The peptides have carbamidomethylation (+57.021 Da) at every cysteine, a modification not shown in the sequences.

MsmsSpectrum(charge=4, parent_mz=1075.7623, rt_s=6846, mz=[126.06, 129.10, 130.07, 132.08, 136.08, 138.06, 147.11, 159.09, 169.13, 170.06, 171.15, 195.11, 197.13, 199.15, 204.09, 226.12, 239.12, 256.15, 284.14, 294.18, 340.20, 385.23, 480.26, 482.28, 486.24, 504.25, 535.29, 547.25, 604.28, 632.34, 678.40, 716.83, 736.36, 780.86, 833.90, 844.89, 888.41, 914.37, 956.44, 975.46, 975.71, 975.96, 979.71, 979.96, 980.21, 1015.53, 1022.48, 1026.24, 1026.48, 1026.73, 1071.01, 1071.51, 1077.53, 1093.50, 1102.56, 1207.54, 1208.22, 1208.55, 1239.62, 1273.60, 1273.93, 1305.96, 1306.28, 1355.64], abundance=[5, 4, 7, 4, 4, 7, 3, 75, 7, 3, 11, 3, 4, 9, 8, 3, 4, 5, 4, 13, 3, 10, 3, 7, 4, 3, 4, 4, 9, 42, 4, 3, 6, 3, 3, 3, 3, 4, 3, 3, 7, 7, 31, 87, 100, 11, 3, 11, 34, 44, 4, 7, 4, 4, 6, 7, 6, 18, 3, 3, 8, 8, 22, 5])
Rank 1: VVWPPVPETN(deam)GYHNPQQQSPVYDNNAQHSPSAQPPYQK
Certainty: tentative, 40%
Lower-ranked matches: VVWPPVPETNGYHNPQ(deam)QQSPVYDNNAQHSPSAQPPYQK (speculative, 10%); VVWPPVPETNGYHNPQQQ(deam)SPVYDNNAQHSPSAQPPYQK (speculative, 10%); VVWPPVPETNGYHNPQQ(deam)QSPVYDNNAQHSPSAQPPYQK (speculative, 10%)
Positional isomers that this scan does not fully resolve.
Identified fragments, taking the likeliest candidate:
y1-H2O	129.10
Y immonium	136.08
y1	147.11
W immonium	159.09
a2	171.15
b2	199.15
internal PPV	294.18
b3	385.23
internal VWPP	480.26
b4	482.28
internal QPPY	486.24
y4	535.29
y5	632.34
b6	678.40
y15^2+	833.90
y35^4+	979.71
y35^4+ isotope	979.96
y35^4+ 2nd isotope	980.21
y9	1015.53
y36^4+	1026.24
y36^4+ isotope	1026.48
y36^4+ 2nd isotope	1026.73
y19^2+	1071.01
precursor-NH3^4+	1071.51
y10	1102.56
y32^3+	1208.22
y32^3+ isotope	1208.55
y11	1239.62
y34^3+	1273.60
y34^3+ isotope	1273.93
y35^3+	1305.96
y35^3+ isotope	1306.28

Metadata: Taxonomy: Bombyx mori. Experimental condition: extract: HILIC glycopeptide enrichment, trypsin in-solution digest. Peptides were produced with trypsin as the protease. Fragmentation by HCD; spectra measured on Q Exactive HF.